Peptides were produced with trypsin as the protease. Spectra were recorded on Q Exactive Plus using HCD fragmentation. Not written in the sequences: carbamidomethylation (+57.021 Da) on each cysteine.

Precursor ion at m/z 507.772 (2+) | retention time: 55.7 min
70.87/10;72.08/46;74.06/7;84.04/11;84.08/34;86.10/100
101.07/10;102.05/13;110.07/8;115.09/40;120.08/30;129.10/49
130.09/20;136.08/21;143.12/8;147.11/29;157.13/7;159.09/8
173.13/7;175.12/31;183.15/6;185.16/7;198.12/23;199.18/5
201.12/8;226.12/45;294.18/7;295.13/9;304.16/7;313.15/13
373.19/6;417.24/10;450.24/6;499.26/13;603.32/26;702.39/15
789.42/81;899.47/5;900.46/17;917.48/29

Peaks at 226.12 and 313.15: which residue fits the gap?
Subtraction gives 87.03, which matches the residue mass of serine (S) (87.03).

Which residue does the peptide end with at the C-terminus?
R (arginine).

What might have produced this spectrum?
- PQSVWIER (very high)

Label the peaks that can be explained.
y1: 175.12
y2: 304.16
y3: 417.24
y4: 603.32
y5: 702.39
y6: 789.42
y7: 917.48
b2: 226.12
b3: 313.15
y7-H2O: 899.47
y7-NH3: 900.46
y7-H2O²⁺: 450.24
a2: 198.12
parent-NH3²⁺: 499.26
internal-SVW: 373.19
Imm-V: 72.08
Imm-E-H2O: 84.04
Imm-L/I: 86.10
Imm-Q: 101.07
Imm-E: 102.05
Imm-W: 159.09

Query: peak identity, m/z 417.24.
The peak at m/z 417.24 is y3: the last 3 residues (IER), charge 1+.

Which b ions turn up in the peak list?
b2 and b3.

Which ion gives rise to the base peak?
The ion observed at m/z 86.10 is Imm-L/I. It represents the immonium ion of leucine or isoleucine.